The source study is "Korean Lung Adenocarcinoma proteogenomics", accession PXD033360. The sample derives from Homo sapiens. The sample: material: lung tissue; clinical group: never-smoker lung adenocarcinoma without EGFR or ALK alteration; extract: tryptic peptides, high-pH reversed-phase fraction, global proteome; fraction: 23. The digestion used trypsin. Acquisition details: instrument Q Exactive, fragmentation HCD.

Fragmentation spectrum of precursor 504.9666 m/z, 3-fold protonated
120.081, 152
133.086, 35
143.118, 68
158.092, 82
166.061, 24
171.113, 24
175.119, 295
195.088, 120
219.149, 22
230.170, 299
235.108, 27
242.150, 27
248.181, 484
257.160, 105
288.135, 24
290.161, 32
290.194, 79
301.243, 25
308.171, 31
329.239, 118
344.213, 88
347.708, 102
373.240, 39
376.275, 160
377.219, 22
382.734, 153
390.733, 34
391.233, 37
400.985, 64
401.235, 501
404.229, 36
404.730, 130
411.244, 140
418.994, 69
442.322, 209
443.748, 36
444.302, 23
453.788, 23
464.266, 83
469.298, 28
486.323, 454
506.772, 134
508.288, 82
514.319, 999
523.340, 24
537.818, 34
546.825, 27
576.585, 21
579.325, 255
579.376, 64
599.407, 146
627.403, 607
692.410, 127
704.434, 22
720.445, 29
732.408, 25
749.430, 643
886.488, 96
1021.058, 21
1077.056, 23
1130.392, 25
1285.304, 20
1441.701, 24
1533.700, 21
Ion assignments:
120.08,immonium F
143.12,internal GL-CO
158.09,y1-NH3
171.11,internal GL
175.12,y1
195.09,internal HG
230.17,whole tag
235.11,internal SF
242.15,internal GIA
257.16,y2-NH3
308.17,internal IHG
344.21,b1
373.24,a2
382.73,b5++
401.24,b2
404.23,y3-NH3
411.24,b6++
443.75,y8++
486.32,a3
508.29,y4
514.32,b3
537.82,b9-H2O++
546.83,b9++
579.33,y5
599.41,a4
627.40,b4
692.41,y6
732.41,y7-NH3
749.43,y7
886.49,y8
Candidate peptides:
1) [TMT6plex]-NGLIHGIASFVR | confident
PTMs: a TMT 6/10/11-plex tag on the N-terminus
Chemical formula: C66[13C]4H114N19[15N]O17
Calculated mass: 1511.8775 Da
Share of listed intensity explained: 72%
Bond coverage: 10 of 11
Order not fixed by the main ion series: F10-V11